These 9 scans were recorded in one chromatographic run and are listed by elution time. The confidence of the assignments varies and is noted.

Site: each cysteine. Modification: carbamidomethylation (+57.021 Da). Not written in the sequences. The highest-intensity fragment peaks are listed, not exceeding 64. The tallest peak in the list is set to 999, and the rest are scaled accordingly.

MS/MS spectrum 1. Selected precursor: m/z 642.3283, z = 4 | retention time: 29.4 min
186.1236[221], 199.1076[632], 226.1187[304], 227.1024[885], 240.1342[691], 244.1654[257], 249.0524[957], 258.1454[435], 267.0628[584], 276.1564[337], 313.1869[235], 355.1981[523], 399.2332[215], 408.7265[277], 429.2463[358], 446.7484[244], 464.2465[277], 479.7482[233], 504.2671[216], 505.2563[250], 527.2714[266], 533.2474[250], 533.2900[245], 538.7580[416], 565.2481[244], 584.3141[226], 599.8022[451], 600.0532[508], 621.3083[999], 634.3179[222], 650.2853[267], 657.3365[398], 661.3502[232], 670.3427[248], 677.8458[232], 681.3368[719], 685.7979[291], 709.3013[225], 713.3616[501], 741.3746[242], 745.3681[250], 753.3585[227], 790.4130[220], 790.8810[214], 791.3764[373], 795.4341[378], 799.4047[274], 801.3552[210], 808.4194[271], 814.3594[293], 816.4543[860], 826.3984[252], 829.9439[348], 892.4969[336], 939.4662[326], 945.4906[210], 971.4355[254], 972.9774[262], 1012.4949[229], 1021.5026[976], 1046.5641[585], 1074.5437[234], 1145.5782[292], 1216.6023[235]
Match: VAPEKPPASDETKAAEEPSKVEEK 0.90
Theoretical neutral mass: 2565.2810 Da | Protein match: Myristoylated alanine-rich C-kinase substrate (MARCKS, P29966) | Species: Homo sapiens
Assignments: 258.1454 is y(2)-H2O | 276.1564 is y(2) | 313.1869 is internal-PSK | 355.1981 is internal-PEK | 408.7265 is y(7)²⁺ | 464.2465 is y(8)-H2O²⁺ | 504.2671 is y(4) | 599.8022 is y(11)-H2O²⁺ | 670.3427 is internal-PSKVEE | 681.3368 is y(19)³⁺ | 799.4047 is y(22)³⁺ | 816.4543 is y(7) | 945.4906 is y(8) | 972.9774 is y(18)²⁺ | 1012.4949 is y(19)-H2O²⁺ | 1021.5026 is y(19)²⁺ | 1074.5437 is y(9) | 1145.5782 is y(10) | 1216.6023 is y(11)

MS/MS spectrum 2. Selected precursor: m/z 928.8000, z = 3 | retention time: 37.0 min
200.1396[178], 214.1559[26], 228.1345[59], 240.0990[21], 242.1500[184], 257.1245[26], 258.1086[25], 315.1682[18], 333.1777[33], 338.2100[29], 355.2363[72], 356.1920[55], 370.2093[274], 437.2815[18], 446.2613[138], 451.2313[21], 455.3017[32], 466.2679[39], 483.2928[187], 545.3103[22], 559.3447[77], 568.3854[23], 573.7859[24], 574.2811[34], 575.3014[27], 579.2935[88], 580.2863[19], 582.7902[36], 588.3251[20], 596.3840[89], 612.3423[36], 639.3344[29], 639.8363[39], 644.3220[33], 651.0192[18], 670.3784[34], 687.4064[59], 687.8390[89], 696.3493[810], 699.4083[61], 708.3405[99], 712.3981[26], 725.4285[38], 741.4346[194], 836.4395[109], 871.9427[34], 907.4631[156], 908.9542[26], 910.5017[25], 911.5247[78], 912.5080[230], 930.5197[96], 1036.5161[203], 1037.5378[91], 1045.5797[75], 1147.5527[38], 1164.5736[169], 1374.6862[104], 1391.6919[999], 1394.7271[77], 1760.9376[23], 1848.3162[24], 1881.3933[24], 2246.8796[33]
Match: MRQKYEVMAQKNLQEAKEQFER 0.90
Theoretical neutral mass: 2783.3847 Da | Protein match: Keratin, type I cytoskeletal 20 (KRT20, P35900) | Species: Homo sapiens
Assignments: 200.1396 is internal-AK | 214.1559 is internal-LQ-CO | 228.1345 is internal-NL | 240.0990 is internal-QE-H2O | 242.1500 is internal-LQ | 258.1086 is internal-QE | 451.2313 is y(3) | 573.7859 is y(9)-H2O²⁺ | 574.2811 is y(9)-NH3²⁺ | 579.2935 is y(4) | 582.7902 is y(9)²⁺ | 639.3344 is y(10)²⁺ | 639.8363 is y(10)²⁺ 13C | 687.8390 is y(11)-NH3²⁺ | 696.3493 is y(11)²⁺ | 708.3405 is y(5) | 836.4395 is y(6) | 907.4631 is y(7) | 1036.5161 is y(8) | 1147.5527 is y(9)-NH3 | 1164.5736 is y(9) | 1374.6862 is y(11)-NH3 | 1391.6919 is y(11)

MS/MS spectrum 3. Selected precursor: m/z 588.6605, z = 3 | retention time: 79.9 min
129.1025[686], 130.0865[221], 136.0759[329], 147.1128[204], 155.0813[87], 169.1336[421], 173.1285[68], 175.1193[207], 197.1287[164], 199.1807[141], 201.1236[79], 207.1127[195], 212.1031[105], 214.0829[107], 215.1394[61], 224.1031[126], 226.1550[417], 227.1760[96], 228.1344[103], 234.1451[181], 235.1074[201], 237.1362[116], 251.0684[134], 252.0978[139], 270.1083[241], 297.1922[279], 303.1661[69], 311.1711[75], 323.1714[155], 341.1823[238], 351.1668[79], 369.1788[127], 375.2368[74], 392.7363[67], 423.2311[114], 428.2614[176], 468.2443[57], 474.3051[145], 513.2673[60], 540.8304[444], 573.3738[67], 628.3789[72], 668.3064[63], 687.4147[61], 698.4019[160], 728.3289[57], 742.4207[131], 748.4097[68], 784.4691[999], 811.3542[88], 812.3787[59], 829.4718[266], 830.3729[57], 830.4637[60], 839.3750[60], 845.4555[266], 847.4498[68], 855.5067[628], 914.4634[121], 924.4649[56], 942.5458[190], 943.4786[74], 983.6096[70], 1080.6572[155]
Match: DGPVVTDPKAPNVVVTR 0.99
Theoretical neutral mass: 1762.9577 Da | Protein match: Rho GDP-dissociation inhibitor 2 (ARHGDIB, P52566) | Species: Homo sapiens
Assignments: 175.1193 is y(1) | 252.0978 is b(3)-H2O | 270.1083 is b(3) | 297.1922 is internal-PKA | 311.1711 is internal-PNV | 341.1823 is a(4) | 351.1668 is b(4)-H2O | 369.1788 is b(4) | 375.2368 is y(3) | 392.7363 is y(7)²⁺ | 428.2614 is y(8)²⁺ | 468.2443 is b(5) | 474.3051 is y(4) | 540.8304 is y(10)²⁺ | 573.3738 is y(5) | 687.4147 is y(6) | 698.4019 is y(13)²⁺ | 784.4691 is y(7) | 855.5067 is y(8) | 983.6096 is y(9) | 1080.6572 is y(10)

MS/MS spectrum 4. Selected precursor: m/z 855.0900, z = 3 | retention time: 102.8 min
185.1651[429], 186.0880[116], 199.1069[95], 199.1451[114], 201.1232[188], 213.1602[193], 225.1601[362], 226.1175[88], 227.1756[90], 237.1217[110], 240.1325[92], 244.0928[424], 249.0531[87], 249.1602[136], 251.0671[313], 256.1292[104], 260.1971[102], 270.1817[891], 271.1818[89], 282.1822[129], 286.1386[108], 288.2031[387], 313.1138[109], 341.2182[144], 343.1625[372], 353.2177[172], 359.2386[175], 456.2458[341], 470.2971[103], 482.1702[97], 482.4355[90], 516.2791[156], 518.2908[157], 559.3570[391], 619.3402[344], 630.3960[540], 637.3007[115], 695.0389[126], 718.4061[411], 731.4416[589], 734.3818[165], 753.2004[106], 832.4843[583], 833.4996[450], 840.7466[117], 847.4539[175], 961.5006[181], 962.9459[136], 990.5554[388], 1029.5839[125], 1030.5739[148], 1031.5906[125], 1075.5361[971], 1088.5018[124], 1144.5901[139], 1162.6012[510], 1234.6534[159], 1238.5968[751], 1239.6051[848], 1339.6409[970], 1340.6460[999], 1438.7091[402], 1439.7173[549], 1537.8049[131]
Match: (+43.01)-N(+0.98)CPRGARVAVVTYNNEVTTEIR 0.55 or (+43.01)-NCPRGARVAVVTYNNEVTTEIR via the M+1 peak 0.20 or (+43.01)-NCPR(+0.98)GARVAVVTYNNEVTTEIR 0.10 or something unlisted 0.15
Protein match: Collagen alpha-3(VI) chain (COL6A3, P12111) | Species: Homo sapiens
Assignments, taking the likeliest candidate: 270.1817 is internal-VAV | 271.1818 is y(2)-NH3 | 288.2031 is y(2) | 343.1625 is internal-NEV | 518.2908 is y(4) | 619.3402 is y(5) | 718.4061 is y(6) | 847.4539 is y(7) | 961.5006 is y(8) | 1075.5361 is y(9) | 1238.5968 is y(10) | 1239.6051 is y(10) 13C | 1339.6409 is y(11) | 1340.6460 is y(11) 13C | 1438.7091 is y(12) | 1439.7173 is y(12) 13C | 1537.8049 is y(13)

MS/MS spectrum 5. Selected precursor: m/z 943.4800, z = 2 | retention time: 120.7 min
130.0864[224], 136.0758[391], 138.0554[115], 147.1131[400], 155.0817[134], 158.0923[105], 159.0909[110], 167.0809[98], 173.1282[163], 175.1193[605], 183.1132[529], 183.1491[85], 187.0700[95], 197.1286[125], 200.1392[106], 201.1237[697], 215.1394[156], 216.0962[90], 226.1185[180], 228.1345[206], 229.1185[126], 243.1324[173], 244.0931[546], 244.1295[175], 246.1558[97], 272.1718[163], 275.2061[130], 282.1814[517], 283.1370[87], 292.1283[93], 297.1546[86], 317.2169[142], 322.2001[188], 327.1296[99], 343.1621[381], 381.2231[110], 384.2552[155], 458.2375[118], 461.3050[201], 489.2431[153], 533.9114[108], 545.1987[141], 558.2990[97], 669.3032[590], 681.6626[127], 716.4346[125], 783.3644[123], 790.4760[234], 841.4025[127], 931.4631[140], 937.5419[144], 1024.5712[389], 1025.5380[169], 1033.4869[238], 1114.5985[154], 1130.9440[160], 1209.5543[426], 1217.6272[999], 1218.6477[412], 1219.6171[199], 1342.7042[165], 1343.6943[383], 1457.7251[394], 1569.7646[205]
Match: VTVQ(+0.98)DGNFSFSLESVKK 0.90 or VTVQDGNFSFSLESVKK via the M+1 peak 0.05
Theoretical neutral mass: 1884.9469 Da | Protein match: Guanylin (GUCA2A, Q02747) | Species: Homo sapiens
Assignments, taking the likeliest candidate: 130.0864 is y(1)-NH3 | 147.1131 is y(1) | 173.1282 is a(2) | 183.1132 is b(2)-H2O | 201.1237 is b(2) | 275.2061 is y(2) | 282.1814 is b(3)-H2O | 461.3050 is y(4) | 790.4760 is y(7) | 937.5419 is y(8) | 1024.5712 is y(9) | 1342.7042 is y(12) | 1457.7251 is y(13) | 1569.7646 is y(14)-NH3

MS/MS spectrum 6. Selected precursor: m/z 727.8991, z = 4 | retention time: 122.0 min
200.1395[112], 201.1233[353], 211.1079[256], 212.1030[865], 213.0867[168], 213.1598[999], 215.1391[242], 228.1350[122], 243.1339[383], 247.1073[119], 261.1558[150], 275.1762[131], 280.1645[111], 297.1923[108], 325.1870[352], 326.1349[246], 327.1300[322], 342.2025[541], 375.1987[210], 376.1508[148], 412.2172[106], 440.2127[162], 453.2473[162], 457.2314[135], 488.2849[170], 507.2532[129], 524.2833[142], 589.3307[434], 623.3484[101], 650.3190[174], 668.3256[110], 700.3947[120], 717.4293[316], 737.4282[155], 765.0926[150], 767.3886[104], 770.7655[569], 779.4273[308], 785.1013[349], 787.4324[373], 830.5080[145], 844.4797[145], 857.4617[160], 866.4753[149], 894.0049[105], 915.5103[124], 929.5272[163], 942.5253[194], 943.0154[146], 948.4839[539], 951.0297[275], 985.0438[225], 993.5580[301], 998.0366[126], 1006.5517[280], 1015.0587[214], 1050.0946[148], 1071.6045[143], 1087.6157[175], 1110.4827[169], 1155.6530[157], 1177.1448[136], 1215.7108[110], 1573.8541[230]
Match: VLEVDPNIQAVRTQ(+0.98)EKEQIKTLNNK 0.90
Theoretical neutral mass: 2907.5666 Da | Protein match: Keratin, type II cytoskeletal 8 (KRT8, P05787) | Species: Homo sapiens
Assignments: 213.1598 is b(2) | 261.1558 is y(2) | 325.1870 is internal-PNI | 327.1300 is internal-DPN | 342.2025 is b(3) | 375.1987 is y(3) | 440.2127 is internal-DPNI | 453.2473 is internal-PNIQ | 457.2314 is internal-LEVD | 488.2849 is y(4) | 524.2833 is internal-PNIQA | 589.3307 is y(5) | 623.3484 is internal-PNIQAV | 700.3947 is y(6)-NH3 | 717.4293 is y(6) | 767.3886 is b(7) | 785.1013 is y(20)³⁺ | 830.5080 is y(7) | 857.4617 is y(14)-NH3²⁺ | 915.5103 is y(15)²⁺ | 942.5253 is y(16)-NH3²⁺ | 951.0297 is y(16)²⁺ | 1006.5517 is y(17)-NH3²⁺ | 1015.0587 is y(17)²⁺ | 1071.6045 is y(18)²⁺ | 1087.6157 is y(9) | 1177.1448 is y(20)²⁺ | 1215.7108 is y(10)

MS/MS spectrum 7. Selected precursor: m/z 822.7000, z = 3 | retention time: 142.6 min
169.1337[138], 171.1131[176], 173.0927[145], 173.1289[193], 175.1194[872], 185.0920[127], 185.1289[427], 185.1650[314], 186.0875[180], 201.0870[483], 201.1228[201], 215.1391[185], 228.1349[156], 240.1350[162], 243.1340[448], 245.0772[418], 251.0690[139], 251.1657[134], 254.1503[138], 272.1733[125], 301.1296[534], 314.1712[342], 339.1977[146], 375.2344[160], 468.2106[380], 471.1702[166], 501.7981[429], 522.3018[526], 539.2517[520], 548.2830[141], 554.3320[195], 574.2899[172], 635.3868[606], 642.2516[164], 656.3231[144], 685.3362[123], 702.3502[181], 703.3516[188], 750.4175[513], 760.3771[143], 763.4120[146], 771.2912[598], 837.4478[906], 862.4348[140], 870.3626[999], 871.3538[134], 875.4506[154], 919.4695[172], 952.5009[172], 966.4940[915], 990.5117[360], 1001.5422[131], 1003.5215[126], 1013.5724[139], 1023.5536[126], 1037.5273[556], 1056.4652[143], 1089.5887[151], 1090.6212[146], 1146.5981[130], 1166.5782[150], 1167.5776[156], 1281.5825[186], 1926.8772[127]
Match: HYPEDEVGQEDEAESDIFSIR via the M+1 peak 0.90
Theoretical neutral mass: 2464.0666 Da | Protein match: Complement component 1 Q subcomponent-binding protein, mitochondrial (C1QBP, Q07021) | Species: Homo sapiens
Assignments: 173.0927 is internal-EA-CO | 173.1289 is internal-SI-CO | 175.1194 is y(1) | 186.0875 is internal-GQ | 201.0870 is internal-EA | 201.1228 is internal-SI | 245.0772 is internal-ED | 301.1296 is b(2) | 375.2344 is y(3) | 471.1702 is internal-PEDE | 522.3018 is y(4) | 635.3868 is y(5) | 642.2516 is b(5) | 750.4175 is y(6) | 771.2912 is b(6) | 837.4478 is y(7) | 870.3626 is b(7) | 966.4940 is y(8) | 1037.5273 is y(9) | 1166.5782 is y(10) | 1167.5776 is y(10) 13C | 1281.5825 is y(11)

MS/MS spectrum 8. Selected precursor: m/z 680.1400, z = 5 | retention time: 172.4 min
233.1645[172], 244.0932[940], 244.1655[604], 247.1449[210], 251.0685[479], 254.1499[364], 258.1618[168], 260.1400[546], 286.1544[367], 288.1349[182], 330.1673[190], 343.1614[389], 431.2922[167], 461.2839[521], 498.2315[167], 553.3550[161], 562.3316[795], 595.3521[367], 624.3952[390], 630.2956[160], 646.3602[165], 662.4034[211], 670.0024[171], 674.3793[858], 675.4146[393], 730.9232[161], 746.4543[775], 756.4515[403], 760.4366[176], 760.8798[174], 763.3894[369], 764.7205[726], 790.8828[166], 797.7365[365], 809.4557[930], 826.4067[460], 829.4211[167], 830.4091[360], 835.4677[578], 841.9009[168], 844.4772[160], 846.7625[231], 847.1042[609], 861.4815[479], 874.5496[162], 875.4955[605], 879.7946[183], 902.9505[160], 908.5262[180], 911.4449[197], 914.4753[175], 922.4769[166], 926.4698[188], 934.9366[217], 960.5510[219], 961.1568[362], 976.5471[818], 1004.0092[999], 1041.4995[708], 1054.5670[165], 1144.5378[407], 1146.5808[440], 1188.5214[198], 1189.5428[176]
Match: LDTWDQVFVWVGKDSQEEEKTEALTSAKR via the M+1 peak 0.70 or LDTWDQ(+0.98)VFVWVGKDSQEEEKTEALTSAKR 0.20
Protein match: Gelsolin (GSN, P06396) | Species: Homo sapiens
Assignments, taking the likeliest candidate: 330.1673 is b(3) | 343.1614 is internal-DQV | 461.2839 is y(4) | 498.2315 is b(4)-H2O | 562.3316 is y(5) | 675.4146 is y(6) | 746.4543 is y(7) | 764.7205 is y(20)³⁺ | 797.7365 is y(21)³⁺ | 846.7625 is y(22)³⁺ | 847.1042 is y(22)³⁺ 13C | 875.4955 is y(8) | 879.7946 is y(23)³⁺ | 911.4449 is y(16)²⁺ | 922.4769 is y(24)³⁺ | 976.5471 is y(9) | 1004.0092 is y(18)²⁺ | 1146.5808 is y(20)²⁺

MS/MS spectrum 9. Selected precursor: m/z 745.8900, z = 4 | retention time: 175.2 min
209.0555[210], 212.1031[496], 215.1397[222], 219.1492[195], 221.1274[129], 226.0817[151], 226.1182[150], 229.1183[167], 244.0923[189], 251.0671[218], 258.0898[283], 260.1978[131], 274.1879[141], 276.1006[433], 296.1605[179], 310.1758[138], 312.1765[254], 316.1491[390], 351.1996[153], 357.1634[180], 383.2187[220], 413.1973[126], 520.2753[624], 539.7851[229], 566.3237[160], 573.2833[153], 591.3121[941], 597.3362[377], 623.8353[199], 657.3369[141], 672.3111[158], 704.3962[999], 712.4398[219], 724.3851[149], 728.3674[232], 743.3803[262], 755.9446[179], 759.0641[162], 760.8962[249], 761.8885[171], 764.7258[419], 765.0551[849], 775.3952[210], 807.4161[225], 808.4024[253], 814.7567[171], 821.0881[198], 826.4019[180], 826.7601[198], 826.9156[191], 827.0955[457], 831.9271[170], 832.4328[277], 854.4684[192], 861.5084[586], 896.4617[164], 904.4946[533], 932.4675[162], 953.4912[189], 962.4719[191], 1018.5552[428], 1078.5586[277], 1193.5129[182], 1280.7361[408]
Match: WKGMSVSDLADKLSTDDLNSLIAHAHR 0.90
Theoretical neutral mass: 2979.4873 Da | Protein match: MICOS complex subunit MIC60 (IMMT, Q16891) | Species: Homo sapiens
Assignments: 258.0898 is internal-GMS-H2O | 276.1006 is internal-GMS | 296.1605 is y(5)²⁺ | 312.1765 is y(2) | 316.1491 is internal-SDL | 383.2187 is y(3) | 520.2753 is y(4) | 566.3237 is y(10)²⁺ | 591.3121 is y(5) | 623.8353 is y(11)²⁺ | 672.3111 is b(6)-NH3 | 704.3962 is y(6) | 764.7258 is y(21)³⁺ | 765.0551 is y(21)³⁺ 13C | 775.3952 is y(14)²⁺ | 821.0881 is b(23)³⁺ | 826.7601 is y(23)³⁺ | 827.0955 is y(23)³⁺ 13C | 831.9271 is y(15)²⁺ | 832.4328 is y(15)²⁺ 13C | 953.4912 is y(17)²⁺ | 1018.5552 is y(9)

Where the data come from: Derived from Homo sapiens. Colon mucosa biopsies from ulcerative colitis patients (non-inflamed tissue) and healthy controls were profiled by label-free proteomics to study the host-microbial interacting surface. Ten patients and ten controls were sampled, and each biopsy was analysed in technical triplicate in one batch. Sample conditions: material: colon mucosa biopsy (sigmoid); clinical group: ulcerative colitis (non-inflamed tissue); method: nanoLC C18, Q Exactive Plus, positive DDA, label-free. Fragmentation type: HCD.